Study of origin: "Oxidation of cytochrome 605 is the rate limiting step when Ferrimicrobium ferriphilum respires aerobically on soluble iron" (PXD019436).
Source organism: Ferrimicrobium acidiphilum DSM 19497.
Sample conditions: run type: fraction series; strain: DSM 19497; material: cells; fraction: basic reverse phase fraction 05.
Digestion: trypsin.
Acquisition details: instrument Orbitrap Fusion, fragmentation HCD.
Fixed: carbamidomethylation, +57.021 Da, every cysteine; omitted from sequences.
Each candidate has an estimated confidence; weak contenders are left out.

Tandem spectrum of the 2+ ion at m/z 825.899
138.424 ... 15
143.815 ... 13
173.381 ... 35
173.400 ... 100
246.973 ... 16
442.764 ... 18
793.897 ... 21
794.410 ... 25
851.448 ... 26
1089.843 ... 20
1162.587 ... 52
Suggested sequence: GVAM(+15.99)NPVDHPLGGGEGK
Assignment confidence: 0.60
Fragment matches: {"precursor-CH4SO²⁺": 793.897, "y9": 851.448, "y12": 1162.587}